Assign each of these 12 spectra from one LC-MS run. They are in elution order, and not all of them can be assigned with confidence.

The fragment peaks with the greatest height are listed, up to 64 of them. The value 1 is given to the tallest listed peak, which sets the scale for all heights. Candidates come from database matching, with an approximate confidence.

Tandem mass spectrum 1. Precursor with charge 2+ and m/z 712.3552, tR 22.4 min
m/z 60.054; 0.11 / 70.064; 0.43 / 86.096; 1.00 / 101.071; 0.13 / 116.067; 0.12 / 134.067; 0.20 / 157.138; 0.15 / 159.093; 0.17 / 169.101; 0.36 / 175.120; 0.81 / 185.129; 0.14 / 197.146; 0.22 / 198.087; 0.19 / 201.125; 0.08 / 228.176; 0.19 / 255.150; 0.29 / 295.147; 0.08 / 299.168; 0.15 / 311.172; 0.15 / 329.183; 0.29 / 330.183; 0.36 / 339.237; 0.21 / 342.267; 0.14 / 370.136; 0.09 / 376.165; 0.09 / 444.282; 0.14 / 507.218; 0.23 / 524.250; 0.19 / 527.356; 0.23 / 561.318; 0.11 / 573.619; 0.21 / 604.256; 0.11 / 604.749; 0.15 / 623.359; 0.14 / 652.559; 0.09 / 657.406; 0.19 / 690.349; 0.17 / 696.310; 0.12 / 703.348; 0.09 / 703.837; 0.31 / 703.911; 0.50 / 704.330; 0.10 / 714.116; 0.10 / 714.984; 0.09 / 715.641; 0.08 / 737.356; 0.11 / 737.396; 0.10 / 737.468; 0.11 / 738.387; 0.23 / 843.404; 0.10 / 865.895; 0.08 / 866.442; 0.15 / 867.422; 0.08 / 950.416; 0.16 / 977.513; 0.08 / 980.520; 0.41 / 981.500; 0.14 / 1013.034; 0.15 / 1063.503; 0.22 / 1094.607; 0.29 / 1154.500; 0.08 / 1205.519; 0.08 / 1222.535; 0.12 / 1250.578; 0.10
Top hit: IANADNLESIWR with a sodium ion in place of a proton (+21.982 Da) (unlocalised) (90%)
Precursor neutral mass: 1422.696 Da
Peak labels:
86.096 → imm L/I
175.120 → y1
703.837 → precursor-NH3++
507.218 → b5
1063.503 → b10
690.349 → y5
159.093 → imm W
950.416 → b9
299.168 → b3
185.129 → b2
1222.535 → y10-NH3
561.318 → y4
703.348 → precursor-H2O++

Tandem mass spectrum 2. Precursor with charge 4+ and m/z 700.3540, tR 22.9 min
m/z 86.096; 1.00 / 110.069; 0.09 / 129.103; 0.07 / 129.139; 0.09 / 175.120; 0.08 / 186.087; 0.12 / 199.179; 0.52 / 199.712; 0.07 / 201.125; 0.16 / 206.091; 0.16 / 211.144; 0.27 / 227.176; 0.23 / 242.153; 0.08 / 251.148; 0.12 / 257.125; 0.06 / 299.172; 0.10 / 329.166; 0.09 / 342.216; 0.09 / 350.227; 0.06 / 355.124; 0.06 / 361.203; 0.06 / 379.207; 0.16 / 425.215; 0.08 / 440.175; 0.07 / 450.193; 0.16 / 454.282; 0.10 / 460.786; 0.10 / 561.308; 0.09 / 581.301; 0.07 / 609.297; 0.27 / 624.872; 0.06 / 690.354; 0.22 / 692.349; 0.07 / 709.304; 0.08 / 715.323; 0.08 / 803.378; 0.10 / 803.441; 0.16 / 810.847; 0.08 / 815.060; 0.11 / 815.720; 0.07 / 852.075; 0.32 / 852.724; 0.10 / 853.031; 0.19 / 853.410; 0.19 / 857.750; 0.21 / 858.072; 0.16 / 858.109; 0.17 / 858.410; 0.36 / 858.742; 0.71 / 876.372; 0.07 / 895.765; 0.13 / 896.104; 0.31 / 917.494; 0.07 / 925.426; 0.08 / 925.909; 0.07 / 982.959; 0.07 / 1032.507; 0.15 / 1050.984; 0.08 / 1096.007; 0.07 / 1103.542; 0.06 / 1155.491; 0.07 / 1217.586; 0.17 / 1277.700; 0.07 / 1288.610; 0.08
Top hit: unknown
Precursor neutral mass: 2797.387 Da

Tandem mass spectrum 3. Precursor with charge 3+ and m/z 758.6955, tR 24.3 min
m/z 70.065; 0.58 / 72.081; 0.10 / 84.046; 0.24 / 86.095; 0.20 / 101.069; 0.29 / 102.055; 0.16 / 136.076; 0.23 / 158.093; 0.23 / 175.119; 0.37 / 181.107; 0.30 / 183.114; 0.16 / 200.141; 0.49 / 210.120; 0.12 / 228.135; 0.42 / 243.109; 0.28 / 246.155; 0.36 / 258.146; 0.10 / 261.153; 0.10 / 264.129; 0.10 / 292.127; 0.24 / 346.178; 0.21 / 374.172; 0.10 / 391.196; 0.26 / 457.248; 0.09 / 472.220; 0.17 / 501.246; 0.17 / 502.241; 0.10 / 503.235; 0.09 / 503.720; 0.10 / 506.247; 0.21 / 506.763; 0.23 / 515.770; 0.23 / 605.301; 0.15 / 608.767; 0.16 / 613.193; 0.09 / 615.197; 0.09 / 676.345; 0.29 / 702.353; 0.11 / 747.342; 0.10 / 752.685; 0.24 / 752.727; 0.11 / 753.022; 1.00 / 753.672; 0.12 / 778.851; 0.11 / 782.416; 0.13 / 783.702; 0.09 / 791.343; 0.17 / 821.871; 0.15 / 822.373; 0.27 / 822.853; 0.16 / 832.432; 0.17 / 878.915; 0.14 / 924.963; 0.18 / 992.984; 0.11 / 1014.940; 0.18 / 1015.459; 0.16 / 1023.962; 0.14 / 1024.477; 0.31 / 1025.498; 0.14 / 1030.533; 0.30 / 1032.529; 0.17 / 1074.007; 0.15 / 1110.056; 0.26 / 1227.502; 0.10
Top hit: QVYQISPFNEPTGVAVMEAR + a potassium ion in place of a proton (+37.956 Da) (site open) (90%)
Precursor neutral mass: 2273.065 Da
Peak labels:
753.022 → precursor-NH3+++
70.065 → imm P
200.141 → a2
228.135 → b2
175.119 → y1
246.155 → y2
1030.533 → y10
676.345 → y6
101.069 → a1
822.373 → y15++ iso1
391.196 → b3
752.685 → precursor-H2O+++
292.127 → int(YQ)
84.046 → imm E-H2O
158.093 → y1-NH3
506.763 → y10-H2O++
515.770 → y10++
136.076 → imm Y
506.247 → y4
86.095 → imm L/I
501.246 → b4-H2O
832.432 → y8
102.055 → imm E
1015.459 → y18-NH3++
821.871 → y15++
605.301 → y5
1023.962 → y18++
210.120 → b2-H2O
702.353 → b6-NH3
258.146 → int(TGV)
1227.502 → b10-NH3
374.172 → b3-NH3
72.081 → imm V

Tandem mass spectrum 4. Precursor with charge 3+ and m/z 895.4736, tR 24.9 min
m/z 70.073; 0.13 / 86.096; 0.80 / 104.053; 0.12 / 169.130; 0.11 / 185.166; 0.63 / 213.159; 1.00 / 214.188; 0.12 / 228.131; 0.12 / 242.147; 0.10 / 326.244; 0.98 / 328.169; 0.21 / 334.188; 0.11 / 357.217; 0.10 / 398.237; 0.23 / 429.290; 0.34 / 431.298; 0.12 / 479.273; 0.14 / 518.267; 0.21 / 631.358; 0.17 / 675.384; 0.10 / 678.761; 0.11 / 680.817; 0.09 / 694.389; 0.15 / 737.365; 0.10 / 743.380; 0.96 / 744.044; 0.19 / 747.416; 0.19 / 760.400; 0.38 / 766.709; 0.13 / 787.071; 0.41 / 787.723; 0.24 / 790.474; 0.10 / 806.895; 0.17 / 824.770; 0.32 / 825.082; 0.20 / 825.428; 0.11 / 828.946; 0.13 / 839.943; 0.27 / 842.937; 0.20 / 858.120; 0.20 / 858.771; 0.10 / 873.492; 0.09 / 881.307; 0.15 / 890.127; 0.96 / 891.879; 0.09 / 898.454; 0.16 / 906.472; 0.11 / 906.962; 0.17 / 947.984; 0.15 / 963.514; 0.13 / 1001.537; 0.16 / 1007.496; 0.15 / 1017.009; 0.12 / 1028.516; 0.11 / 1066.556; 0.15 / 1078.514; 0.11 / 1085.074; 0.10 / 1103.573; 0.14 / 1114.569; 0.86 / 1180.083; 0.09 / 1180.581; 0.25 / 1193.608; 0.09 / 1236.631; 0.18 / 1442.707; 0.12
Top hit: IVLMPVHTDADIDKIQLEIQAGSR and a sodium ion in place of a proton (+21.982 Da), position not fixed by the fragments (40%)
Precursor neutral mass: 2683.399 Da
Peak labels:
213.159 → b2
326.244 → b3
743.380 → y7-NH3
1114.569 → y20++
86.096 → imm L/I
185.166 → a2
760.400 → y7
1180.581 → y21++ iso1
328.169 → int(MPV)
518.267 → y5
1236.631 → y22++
631.358 → y6
1001.537 → y9
1007.496 → y18-H2O++
947.984 → y17++
828.946 → y15++
104.053 → imm M
1442.707 → b13
906.472 → b16++
334.188 → int(PVH)
1028.516 → b9
790.474 → b7
1180.083 → y21++
873.492 → y8

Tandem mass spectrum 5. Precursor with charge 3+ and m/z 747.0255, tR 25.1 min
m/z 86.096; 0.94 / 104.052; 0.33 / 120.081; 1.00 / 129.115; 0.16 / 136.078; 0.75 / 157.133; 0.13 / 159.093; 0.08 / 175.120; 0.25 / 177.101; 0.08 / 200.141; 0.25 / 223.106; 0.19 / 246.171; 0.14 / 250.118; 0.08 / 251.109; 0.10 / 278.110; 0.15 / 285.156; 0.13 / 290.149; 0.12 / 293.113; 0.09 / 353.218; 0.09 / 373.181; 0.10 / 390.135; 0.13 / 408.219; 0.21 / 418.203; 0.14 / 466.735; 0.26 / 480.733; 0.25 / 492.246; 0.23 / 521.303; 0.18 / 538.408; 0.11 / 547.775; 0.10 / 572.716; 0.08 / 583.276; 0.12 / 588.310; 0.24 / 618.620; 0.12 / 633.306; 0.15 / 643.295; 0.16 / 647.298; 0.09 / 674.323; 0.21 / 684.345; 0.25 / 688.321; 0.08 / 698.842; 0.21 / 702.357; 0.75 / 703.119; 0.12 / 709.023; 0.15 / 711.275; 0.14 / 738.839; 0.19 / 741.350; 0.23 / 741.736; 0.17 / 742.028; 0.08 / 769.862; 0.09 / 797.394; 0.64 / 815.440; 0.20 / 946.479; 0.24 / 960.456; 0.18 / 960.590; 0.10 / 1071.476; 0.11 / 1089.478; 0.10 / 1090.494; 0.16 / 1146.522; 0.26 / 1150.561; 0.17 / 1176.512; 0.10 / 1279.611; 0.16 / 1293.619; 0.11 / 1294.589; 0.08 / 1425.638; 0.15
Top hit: RSYLYNYEGFMLNGLQDR (75%)
Precursor neutral mass: 2238.055 Da
Peak labels:
120.081 → imm F
86.096 → imm L/I
702.357 → y6
136.078 → imm Y
797.394 → b6
104.052 → imm M
1146.522 → b9
175.120 → y1
480.733 → b7++
684.345 → y6-H2O
588.310 → y5
946.479 → y8
741.350 → precursor-NH3+++
408.219 → y7++
815.440 → y7
960.456 → b7
1150.561 → y10
129.115 → a1
1279.611 → y11
1425.638 → y12-NH3
418.203 → y3
285.156 → int(LNG)
290.149 → y2
1071.476 → b8-H2O
293.113 → int(YE)
647.298 → b10++
769.862 → y13-H2O++

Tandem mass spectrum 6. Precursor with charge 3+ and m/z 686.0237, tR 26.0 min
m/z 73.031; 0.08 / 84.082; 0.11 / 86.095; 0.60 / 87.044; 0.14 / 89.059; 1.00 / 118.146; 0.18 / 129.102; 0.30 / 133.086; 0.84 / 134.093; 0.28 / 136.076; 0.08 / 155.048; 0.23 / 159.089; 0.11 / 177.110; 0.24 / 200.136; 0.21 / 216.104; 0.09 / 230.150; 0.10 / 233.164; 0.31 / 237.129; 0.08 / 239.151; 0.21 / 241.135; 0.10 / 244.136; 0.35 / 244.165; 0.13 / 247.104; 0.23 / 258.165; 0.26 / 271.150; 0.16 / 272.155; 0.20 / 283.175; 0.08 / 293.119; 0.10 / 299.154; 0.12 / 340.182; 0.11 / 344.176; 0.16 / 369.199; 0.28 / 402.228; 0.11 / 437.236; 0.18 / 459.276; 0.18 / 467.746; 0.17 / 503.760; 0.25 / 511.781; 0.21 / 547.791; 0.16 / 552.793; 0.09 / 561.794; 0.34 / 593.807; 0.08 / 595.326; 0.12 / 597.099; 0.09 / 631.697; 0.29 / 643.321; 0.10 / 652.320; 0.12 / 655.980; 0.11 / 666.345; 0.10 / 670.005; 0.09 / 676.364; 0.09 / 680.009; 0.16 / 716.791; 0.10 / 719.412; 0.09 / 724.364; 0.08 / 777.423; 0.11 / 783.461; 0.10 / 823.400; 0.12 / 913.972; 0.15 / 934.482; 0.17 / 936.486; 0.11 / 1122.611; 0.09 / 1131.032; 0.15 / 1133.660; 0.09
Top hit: not identified
Precursor neutral mass: 2055.049 Da

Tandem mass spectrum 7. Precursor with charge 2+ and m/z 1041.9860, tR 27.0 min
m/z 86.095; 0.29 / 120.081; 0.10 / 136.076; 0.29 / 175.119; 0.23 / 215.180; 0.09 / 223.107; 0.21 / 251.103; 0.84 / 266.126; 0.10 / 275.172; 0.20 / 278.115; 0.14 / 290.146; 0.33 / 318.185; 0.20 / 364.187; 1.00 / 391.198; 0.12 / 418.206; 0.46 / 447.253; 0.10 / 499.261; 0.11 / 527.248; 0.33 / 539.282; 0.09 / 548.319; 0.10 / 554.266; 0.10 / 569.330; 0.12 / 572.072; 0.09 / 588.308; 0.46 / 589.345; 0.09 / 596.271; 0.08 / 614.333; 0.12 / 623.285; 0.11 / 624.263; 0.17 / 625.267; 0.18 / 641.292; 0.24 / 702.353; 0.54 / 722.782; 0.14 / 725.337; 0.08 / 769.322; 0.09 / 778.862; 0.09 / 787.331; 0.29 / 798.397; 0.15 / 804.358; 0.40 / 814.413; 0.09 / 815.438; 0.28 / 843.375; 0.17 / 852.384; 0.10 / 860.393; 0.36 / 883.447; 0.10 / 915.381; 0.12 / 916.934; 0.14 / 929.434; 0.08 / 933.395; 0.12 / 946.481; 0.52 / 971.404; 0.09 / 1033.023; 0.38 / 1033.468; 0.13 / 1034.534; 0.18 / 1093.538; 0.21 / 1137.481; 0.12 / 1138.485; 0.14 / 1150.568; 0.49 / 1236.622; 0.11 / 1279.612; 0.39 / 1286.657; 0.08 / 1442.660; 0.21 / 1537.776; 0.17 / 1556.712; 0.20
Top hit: SYLYNYEGFMLNGLQDR (75%)
Precursor neutral mass: 2081.957 Da
Peak labels:
364.187 → b3
251.103 → b2
702.353 → y6
946.481 → y8
1150.568 → y10
418.206 → y3
588.308 → y5
804.358 → b6
1279.612 → y11
860.393 → y14++
290.146 → y2
527.248 → b4
136.076 → imm Y
86.095 → imm L/I
787.331 → b6-NH3
815.438 → y7
641.292 → b5
175.119 → y1
223.107 → a2
1442.660 → y12
1093.538 → y9
1556.712 → y13
624.263 → b5-NH3
278.115 → int(YN)
916.934 → y15++
1138.485 → b9 iso1
1033.468 → precursor-NH3++
391.198 → int(LYN)
933.395 → b7
915.381 → b7-H2O
1137.481 → b9
623.285 → b5-H2O
120.081 → imm F
778.862 → y13++

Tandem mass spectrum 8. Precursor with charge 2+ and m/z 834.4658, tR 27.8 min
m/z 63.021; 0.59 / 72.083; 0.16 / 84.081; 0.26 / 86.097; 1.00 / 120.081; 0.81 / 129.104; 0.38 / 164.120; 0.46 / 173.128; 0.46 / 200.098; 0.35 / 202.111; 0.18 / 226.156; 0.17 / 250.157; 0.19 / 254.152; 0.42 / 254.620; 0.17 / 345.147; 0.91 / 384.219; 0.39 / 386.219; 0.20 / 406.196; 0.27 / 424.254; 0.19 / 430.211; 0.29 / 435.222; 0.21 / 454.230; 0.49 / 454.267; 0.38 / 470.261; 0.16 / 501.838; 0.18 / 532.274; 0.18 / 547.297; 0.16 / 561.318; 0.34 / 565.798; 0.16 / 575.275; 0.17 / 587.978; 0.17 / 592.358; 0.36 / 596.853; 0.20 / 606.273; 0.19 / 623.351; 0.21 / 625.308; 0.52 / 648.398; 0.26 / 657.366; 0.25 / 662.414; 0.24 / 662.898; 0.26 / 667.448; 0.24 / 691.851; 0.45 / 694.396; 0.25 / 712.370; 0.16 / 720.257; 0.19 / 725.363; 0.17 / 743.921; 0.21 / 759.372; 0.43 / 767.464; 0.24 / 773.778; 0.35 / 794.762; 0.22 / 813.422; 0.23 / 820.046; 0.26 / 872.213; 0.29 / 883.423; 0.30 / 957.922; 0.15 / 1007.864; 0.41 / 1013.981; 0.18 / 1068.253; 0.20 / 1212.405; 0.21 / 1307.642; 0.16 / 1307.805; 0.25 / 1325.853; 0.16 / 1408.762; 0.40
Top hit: SIDTVIKVPGVTLYY (25%)
Precursor neutral mass: 1666.917 Da
Peak labels:
86.097 → imm L/I
345.147 → y2
173.128 → a2
84.081 → imm K-NH3
743.921 → b14++
596.853 → b12-H2O++
72.083 → imm V

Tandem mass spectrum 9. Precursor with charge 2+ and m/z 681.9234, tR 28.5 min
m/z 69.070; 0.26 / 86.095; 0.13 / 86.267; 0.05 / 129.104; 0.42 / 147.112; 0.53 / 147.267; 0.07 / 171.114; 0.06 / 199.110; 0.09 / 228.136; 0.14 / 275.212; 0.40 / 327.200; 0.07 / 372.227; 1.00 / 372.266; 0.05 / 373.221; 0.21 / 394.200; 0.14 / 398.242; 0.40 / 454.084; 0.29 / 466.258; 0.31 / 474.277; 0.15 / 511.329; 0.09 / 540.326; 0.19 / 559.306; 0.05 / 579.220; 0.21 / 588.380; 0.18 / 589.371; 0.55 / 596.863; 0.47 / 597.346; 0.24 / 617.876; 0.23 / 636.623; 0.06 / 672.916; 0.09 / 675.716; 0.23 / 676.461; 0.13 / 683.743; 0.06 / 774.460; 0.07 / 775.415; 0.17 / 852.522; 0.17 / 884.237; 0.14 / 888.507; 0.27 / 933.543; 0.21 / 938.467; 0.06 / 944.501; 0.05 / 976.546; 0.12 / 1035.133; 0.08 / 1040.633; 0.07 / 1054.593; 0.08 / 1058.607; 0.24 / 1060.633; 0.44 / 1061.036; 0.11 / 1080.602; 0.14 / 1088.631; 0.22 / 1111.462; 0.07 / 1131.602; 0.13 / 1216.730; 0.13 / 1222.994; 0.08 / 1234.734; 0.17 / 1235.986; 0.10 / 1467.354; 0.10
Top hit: GILNILELSLKK plus a sodium ion in place of a proton (+21.982 Da), site not determined (90%)
Precursor neutral mass: 1361.832 Da
Peak labels:
147.112 → y1
596.863 → y10++
1060.633 → a10
129.104 → y1-H2O
398.242 → b4
275.212 → y2
888.507 → b8
1088.631 → b10
540.326 → y9++
852.522 → y7
86.095 → imm L/I
1216.730 → b11
511.329 → b5
672.916 → precursor-H2O++
171.114 → b2

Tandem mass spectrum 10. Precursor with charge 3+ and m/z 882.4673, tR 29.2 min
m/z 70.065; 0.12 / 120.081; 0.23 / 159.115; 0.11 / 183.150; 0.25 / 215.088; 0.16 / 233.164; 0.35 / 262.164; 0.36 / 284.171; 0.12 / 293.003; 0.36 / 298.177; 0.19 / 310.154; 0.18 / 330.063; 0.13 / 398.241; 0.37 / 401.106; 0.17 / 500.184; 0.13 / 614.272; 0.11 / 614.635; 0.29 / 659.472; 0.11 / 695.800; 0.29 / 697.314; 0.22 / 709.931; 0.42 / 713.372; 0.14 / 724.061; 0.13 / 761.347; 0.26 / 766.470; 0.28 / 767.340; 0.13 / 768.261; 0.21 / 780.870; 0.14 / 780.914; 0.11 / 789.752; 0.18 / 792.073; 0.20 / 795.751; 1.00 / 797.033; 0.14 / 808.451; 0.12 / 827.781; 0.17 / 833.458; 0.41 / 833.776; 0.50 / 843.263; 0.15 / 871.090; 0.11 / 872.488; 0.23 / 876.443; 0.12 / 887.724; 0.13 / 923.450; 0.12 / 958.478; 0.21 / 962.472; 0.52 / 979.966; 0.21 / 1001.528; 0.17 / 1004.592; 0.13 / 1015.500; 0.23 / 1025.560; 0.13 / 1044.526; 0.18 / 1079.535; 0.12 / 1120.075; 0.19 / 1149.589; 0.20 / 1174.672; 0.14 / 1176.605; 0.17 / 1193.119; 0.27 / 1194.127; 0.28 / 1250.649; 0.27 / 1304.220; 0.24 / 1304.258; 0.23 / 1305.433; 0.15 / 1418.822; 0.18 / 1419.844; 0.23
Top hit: FLPISSSSAADIPVHIQIDAITALK and a calcium ion in place of two protons (+37.947 Da), position not fixed by the fragments (30%)
Precursor neutral mass: 2644.380 Da
Peak labels:
795.751 → y23+++
709.931 → y13++
233.164 → a2
766.470 → y14++
1193.119 → y23++
120.081 → imm F
1015.500 → b19++
1149.589 → b22-NH3++
1044.526 → y20++
1418.822 → y13
780.870 → b15++
70.065 → imm P
1079.535 → y21-NH3++

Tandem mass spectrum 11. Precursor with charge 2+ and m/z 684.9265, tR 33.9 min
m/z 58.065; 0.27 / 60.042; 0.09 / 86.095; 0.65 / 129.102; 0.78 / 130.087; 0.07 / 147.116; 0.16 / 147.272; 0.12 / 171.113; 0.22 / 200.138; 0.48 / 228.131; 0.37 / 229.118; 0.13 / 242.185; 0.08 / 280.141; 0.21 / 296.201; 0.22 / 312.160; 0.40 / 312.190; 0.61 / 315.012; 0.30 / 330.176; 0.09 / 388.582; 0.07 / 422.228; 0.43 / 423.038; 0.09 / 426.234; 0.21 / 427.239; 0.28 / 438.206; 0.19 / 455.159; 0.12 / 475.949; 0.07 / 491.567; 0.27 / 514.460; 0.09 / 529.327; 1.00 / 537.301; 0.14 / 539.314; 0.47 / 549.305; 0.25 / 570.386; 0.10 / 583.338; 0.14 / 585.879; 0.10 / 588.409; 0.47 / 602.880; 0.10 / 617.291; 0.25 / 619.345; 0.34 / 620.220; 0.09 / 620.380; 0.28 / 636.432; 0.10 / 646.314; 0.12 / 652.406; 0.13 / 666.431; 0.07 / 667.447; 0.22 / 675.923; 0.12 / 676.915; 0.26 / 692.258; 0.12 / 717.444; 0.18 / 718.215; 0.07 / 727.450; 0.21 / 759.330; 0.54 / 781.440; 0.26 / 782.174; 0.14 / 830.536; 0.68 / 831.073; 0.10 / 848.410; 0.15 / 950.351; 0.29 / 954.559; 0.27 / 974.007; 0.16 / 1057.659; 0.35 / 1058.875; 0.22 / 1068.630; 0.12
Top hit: [Formyl]-GILNILELSLKK (85%)
Precursor neutral mass: 1367.838 Da
Residues the ladder does not order: G1-I2, L8-K12
Peak labels:
529.327 → y9++
129.102 → y1-H2O
830.536 → y7
86.095 → imm L/I
312.190 → b3
588.409 → y5
539.314 → b5
1057.659 → y9
781.440 → b7
171.113 → a2
426.234 → b4
717.444 → y6
652.406 → b6
675.923 → precursor-H2O++
602.880 → b11-H2O++
585.879 → y10++
570.386 → y5-H2O
130.087 → y1-NH3

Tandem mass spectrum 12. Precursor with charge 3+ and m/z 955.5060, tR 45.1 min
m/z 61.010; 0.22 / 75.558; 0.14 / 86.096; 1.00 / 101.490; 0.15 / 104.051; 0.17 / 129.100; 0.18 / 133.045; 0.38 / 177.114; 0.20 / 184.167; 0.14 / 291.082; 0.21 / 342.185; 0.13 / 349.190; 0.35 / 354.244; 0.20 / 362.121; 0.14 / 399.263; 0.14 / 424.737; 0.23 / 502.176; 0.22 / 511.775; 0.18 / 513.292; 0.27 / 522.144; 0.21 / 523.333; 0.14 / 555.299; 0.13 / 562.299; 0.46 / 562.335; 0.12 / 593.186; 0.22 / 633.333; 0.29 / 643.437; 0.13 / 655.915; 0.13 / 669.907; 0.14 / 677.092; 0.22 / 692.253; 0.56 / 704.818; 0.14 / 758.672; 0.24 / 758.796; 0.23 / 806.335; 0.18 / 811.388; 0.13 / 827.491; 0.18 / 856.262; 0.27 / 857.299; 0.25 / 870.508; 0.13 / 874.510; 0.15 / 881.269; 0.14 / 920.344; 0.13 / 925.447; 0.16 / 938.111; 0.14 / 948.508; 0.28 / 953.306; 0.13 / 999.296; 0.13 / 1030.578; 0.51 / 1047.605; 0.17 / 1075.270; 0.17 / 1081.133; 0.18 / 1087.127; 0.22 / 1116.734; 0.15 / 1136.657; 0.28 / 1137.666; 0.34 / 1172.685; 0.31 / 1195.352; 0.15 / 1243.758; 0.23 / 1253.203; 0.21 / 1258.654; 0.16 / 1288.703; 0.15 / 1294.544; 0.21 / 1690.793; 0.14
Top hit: [Formyl]-MMAC[Carbamidomethyl]AVIFETRPALALITTIANVAMK (40%)
Precursor neutral mass: 2863.496 Da
Peak labels:
86.096 → imm L/I
692.253 → b6
1030.578 → y19++
562.299 → y5
349.190 → y3
633.333 → y6
948.508 → y9
1136.657 → y21++
1087.127 → y20++
593.186 → b5
291.082 → b2
522.144 → b4
104.051 → imm M
1258.654 → b23++
362.121 → b3
1690.793 → b15

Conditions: The proteins were cleaved with trypsin. Fragment ions were generated by CID.